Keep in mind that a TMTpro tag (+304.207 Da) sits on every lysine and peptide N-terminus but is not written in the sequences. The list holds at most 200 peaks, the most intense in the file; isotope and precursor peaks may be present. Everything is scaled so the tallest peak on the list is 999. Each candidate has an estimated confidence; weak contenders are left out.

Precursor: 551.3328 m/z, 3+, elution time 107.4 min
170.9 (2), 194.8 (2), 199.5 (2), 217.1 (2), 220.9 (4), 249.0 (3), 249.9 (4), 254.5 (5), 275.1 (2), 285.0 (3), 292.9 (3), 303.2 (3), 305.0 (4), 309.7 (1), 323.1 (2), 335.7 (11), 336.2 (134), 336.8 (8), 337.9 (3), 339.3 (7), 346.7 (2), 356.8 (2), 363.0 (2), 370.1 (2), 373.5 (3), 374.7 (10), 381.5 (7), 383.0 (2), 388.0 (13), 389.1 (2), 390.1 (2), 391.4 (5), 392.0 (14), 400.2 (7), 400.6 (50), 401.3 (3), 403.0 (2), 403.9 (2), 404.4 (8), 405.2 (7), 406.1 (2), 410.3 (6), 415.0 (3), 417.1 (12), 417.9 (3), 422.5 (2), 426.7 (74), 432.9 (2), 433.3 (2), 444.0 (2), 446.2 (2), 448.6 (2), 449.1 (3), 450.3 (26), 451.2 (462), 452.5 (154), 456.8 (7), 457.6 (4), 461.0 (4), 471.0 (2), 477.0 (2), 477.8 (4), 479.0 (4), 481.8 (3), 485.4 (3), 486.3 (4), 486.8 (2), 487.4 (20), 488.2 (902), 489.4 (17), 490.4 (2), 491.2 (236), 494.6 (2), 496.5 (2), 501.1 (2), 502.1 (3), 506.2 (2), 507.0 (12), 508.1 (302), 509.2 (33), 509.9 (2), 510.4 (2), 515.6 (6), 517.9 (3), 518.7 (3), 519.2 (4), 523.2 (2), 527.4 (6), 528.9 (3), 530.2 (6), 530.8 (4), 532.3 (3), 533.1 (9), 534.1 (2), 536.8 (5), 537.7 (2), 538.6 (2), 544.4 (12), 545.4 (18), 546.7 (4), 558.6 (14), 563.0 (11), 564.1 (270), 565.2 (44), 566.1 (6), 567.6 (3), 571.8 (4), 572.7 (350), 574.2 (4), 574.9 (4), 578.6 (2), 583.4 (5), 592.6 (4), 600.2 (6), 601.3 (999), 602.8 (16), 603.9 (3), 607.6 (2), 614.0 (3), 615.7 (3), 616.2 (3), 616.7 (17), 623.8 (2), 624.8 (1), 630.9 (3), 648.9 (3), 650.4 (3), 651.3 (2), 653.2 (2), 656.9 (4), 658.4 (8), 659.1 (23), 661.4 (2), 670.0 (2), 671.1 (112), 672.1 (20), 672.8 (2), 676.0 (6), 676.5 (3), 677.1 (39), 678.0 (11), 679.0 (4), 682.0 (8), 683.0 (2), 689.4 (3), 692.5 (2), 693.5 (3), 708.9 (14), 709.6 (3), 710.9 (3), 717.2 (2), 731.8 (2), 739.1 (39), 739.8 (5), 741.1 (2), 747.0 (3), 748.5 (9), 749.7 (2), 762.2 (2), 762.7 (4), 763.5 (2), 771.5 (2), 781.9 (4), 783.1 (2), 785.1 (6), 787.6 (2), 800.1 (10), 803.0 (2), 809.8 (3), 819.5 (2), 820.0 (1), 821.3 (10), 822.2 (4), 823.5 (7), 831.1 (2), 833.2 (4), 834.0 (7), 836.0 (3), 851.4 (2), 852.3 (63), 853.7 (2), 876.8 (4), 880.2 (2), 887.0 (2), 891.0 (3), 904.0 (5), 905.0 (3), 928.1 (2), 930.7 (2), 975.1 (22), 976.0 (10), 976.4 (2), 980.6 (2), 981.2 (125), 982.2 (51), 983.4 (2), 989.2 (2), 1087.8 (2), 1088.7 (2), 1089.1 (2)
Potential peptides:
1. EQEAAAALIK 99%
PTMs: only the fixed ones
Formula: C61[13C]14H128N14[15N]4O22
Mass error: -2.2 ppm
Matched intensity: 55%
Backbone bonds with an ion: 4 of 9
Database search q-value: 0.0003
Peaks accounted for:
* 601.3 = b9^2
* 488.2 = b7^2
* 451.2 = y1
* 564.1 = y2
* 452.5 = b6^2
* 565.2 = y2 iso1
* 677.1 = y3
* 659.1 = y3-18
* 975.1 = b7
* 678.0 = y3 iso1
* 976.0 = b7 iso1

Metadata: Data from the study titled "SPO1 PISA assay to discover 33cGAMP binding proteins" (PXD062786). organism=Bacillus phage SPO1. Conditions of this sample: material: phage-infected cell lysate; extract: soluble protein after heat treatment (PISA); multiplexed conditions: buffer control, 3′3′-cGAMP 200 µM, 3′3′-cGG 200 µM; heat gradient 48–58 °C. The protease here was trypsin. Spectra were acquired by CID fragmentation; the instrument was Orbitrap Eclipse. Fragments were measured at unit resolution, so match them within 0.5 m/z.